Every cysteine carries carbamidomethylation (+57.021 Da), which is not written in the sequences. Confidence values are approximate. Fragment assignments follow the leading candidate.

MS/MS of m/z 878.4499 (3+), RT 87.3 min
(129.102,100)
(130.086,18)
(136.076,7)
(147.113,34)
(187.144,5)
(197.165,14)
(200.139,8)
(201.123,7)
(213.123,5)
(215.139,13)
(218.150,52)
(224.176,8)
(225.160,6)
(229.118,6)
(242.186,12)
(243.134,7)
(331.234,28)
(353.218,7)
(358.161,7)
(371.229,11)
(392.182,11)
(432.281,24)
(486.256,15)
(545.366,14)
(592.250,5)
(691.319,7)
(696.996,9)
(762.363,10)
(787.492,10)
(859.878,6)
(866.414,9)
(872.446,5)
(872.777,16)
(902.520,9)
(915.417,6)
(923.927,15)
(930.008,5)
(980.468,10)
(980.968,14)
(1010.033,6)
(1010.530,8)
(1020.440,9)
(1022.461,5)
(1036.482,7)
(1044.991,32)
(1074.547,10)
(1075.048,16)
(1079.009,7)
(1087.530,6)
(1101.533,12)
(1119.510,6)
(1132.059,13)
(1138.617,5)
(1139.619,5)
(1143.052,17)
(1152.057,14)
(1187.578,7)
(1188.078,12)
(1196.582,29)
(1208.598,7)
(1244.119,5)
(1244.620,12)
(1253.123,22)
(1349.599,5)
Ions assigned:
147.113,y1 +K
218.150,y2 +A
331.234,y3 +L
432.281,y4 +T
545.366,y5 +L
787.492,y7 +LE
902.520,y8 +D
930.008,y16²⁺
1010.033,y17²⁺ +C
1074.547,y18²⁺ +E
1132.059,y19²⁺ +D
1196.582,y20²⁺ +E
1253.123,y21²⁺ +L
242.186,b2 +KL
371.229,b3 +E
486.256,b4 +D
866.414,b14²⁺
923.927,b15²⁺ +D
980.468,b16²⁺ +L
1044.991,b17²⁺ +E
1101.533,b18²⁺ +L
1152.057,b19²⁺ +T
1208.598,b20²⁺ +L
1244.119,b21²⁺ +A
129.102,y1-H2O
130.086,y1-NH3
200.139,y2-H2O
201.123,y2-NH3
1187.578,y20-H2O²⁺
1188.078,y20-NH3²⁺
1244.620,y21-NH3²⁺
224.176,b2-H2O
225.160,b2-NH3
353.218,b3-H2O
915.417,b15-NH3²⁺
1036.482,b17-NH3²⁺
1143.052,b19-H2O²⁺
872.446,prec-H2O³⁺
872.777,prec-NH3³⁺
187.144,internal-LT-CO
215.139,internal-LT
229.118,internal-DI
243.134,internal-LE
358.161,internal-LED
980.968,b16²⁺ M+1
1010.530,y17²⁺ M+1
1075.048,y18²⁺ M+1
Suggested sequence: KLEDECSELKRDIDDLELTLAK
Assignment confidence: almost certain, 99%
Modifications: only the fixed ones | Formula: C111H189N29O42S | Theoretical neutral mass: 2632.3266 Da | Precursor error: +0.5 ppm | Share of listed intensity explained: 85% | Source protein: Myosin-7 (MYH7, P12883) | Protein positions: 942-963 | Species: Homo sapiens | Measured neutral mass: 2632.328 Da | Order taken from the database: S7-D14

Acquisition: In terms of species, the sample is from Homo sapiens. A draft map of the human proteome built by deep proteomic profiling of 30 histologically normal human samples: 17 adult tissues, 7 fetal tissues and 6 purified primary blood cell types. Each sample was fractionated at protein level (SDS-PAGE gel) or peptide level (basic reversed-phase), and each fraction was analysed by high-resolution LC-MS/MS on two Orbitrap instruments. Experimental condition: clinical group: histologically normal; time: fetal; material: heart; extract: basic reversed-phase peptide fractionation; method: basic reversed-phase fractionation, LTQ Orbitrap Elite; fraction: 23. The proteins had been digested by trypsin. These are HCD spectra.